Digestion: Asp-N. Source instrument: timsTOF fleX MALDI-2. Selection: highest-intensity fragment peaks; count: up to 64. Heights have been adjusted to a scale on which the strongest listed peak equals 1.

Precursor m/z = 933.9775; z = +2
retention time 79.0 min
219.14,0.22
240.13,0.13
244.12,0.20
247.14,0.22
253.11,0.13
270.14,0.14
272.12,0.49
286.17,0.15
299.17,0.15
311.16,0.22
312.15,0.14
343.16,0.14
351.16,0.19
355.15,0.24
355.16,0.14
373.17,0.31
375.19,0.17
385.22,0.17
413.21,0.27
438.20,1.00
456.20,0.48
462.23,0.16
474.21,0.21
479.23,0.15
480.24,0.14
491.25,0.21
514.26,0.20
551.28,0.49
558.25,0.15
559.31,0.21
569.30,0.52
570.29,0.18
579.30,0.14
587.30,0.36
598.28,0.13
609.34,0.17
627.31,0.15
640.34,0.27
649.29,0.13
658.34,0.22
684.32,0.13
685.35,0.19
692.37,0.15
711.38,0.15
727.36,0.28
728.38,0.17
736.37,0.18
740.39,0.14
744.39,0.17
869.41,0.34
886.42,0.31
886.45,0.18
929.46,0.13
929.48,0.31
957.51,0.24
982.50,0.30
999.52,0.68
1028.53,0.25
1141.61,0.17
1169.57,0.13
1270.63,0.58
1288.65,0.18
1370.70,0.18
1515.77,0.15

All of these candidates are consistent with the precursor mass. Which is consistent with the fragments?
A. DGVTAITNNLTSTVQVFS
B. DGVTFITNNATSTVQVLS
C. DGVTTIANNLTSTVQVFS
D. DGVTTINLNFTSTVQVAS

C, DGVTTIANNLTSTVQVFS.

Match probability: 99%
Ion assignments: 480.24 [y4], 579.30 [y5], 373.17 [b4], 474.21 [b5], 587.30 [b6], 658.34 [b7], 886.42 [b9], 999.52 [b10], 1288.65 [b13], 1515.77 [b15], 462.23 [y4-H2O], 355.16 [b4-H2O], 456.20 [b5-H2O], 569.30 [b6-H2O], 640.34 [b7-H2O], 869.41 [b9-NH3], 982.50 [b10-NH3], 1169.57 [b12-H2O], 1270.63 [b13-H2O], 1370.70 [b14-NH3], 559.31 [a6], 299.17 [internal-IAN]